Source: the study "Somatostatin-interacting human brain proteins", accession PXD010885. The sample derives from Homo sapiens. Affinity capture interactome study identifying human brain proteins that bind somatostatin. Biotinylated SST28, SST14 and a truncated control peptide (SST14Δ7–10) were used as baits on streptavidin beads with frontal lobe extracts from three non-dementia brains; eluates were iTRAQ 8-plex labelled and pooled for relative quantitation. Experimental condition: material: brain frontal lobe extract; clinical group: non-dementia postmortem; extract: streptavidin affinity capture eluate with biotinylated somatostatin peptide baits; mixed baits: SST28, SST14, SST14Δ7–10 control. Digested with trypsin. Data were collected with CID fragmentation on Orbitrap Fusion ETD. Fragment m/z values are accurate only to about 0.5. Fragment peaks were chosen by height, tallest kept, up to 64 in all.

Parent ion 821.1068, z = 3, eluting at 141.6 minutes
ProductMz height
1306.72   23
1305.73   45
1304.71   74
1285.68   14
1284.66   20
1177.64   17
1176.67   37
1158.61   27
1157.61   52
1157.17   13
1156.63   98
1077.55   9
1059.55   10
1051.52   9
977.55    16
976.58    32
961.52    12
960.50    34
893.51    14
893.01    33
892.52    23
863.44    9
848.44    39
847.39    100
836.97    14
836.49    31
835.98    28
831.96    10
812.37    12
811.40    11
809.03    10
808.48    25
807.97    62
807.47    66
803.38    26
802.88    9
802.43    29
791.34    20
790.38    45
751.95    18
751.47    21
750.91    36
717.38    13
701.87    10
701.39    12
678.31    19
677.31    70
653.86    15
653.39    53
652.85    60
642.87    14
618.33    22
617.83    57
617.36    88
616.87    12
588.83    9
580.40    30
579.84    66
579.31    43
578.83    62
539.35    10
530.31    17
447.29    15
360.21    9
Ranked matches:
1) [+304.2054]-IMDQAITVGAPVIGLN[+0.9840]DSGGAR at M+1: fairly high
Elemental formula: C98[13C]7H178N29[15N]O35S
Theoretical neutral mass: 2459.2997 Da
Bond coverage: 12 of 21
Neutral mass: 2460.299 Da (M+1 peak)
Annotated peaks:
ion	m/z
y9+	847.39
y12+	1156.63
b10+	1304.71
y7+	677.31
b13++	807.47
y12++	578.83
y8+	790.38
b10+ M+1	1305.73
y9+ M+1	848.44
b8+	1176.67
b12++	750.91
y10+	960.50
b15++	893.01
b6+	976.58
b14++	835.98
y14+	1284.66
y8+ M+1	791.34
y7+ M+1	678.31
b8+ M+1	1177.64
y11++	530.31
b6+ M+1	977.55
y5+	447.29
y14++	642.87
y14+ M+1	1285.68
b11++	701.39
y10+ M+1	961.52
y11+	1059.55
b7+	1077.55
b5+	863.44
y4+	360.21